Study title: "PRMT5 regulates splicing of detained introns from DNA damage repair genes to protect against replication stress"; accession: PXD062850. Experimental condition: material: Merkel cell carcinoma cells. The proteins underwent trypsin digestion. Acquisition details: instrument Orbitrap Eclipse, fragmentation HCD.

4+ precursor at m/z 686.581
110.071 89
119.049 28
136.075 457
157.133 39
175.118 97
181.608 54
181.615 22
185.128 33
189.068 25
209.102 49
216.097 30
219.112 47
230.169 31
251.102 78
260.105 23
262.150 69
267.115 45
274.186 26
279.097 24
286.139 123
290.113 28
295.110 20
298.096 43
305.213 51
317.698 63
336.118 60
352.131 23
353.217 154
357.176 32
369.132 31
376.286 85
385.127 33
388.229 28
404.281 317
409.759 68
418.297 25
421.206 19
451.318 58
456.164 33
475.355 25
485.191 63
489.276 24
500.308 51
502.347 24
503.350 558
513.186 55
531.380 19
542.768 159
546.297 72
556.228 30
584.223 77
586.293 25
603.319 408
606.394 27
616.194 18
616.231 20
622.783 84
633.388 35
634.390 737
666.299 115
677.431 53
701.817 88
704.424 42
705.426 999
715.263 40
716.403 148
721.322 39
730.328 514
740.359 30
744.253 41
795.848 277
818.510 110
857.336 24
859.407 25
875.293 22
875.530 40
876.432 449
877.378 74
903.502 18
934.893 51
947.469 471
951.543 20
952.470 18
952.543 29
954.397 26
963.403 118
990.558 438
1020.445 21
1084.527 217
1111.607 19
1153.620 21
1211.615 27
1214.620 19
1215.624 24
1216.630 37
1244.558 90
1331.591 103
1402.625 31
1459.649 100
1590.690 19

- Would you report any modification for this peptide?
  Yes, the following: a TMTpro tag on the N-terminus, carbamidomethylation on C13 and carbamidomethylation on C16.

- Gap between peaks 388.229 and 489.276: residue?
  The spacing of 101.047 matches threonine (T), whose residue mass is 101.048.

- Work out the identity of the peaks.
  H immonium (110.071); Y immonium (136.075); internal AL-CO (157.133); y1 (175.118); internal AL (185.128); internal MG (189.068); internal HA (209.102); internal TN (216.097); internal DY-CO (251.102); internal MGA (260.105); internal YM-CO (267.115); y2 (274.186); internal DY (279.097); internal LGD (286.139); internal YM (295.110); internal C(+57.02)H (298.096); cleaved tag (305.213); internal GDY (336.118); internal YMG (352.131); internal ALGD (357.176); internal C(+57.02)HA (369.132); a1 (376.286); internal SC(+57.02)H (385.127); y3 (388.229); b1 (404.281); internal ASC(+57.02)H (456.164); a2 (475.355); y4 (489.276); b2 (503.350); y10^2 (542.768); y5 (546.297); y6-NH3 (586.293); y6 (603.319); a3 (606.394); y11^2 (622.783); b3 (634.390); y12^2 (666.299); a4 (677.431); y13^2 (701.817); b4 (705.426); y7 (716.403); y14-H2O^2 (721.322); y14^2 (730.328); y15^2 (795.848); b5 (818.510); y8-NH3 (859.407); b6 (875.530); y8 (876.432); y16^2 (877.378); y17^2 (934.893); y9 (947.469); y18-H2O^2 (954.397); y18^2 (963.403); b7 (990.558); y10 (1084.527); b8 (1153.620); y11 (1244.558); y12 (1331.591); y13 (1402.625); y14 (1459.649); y15 (1590.690)

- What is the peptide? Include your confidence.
  1. (+304.21)-VVMALGDYMGASC(+57.02)HAC(+57.02)IGGTNVR	near certain

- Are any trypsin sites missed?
  Missed cleavages: none.

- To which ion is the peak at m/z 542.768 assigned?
  m/z 542.768 = y10^2; the last 10 residues (HACIGGTNVR), charge 2+.

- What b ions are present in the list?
  b1, b2, b3, b4, b5, b6, b7 and b8.

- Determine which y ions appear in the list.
  y1, y2, y3, y4, y5, y6, y7, y8, y9, y10, y11, y12, y13, y14, y15, y16, y17 and y18.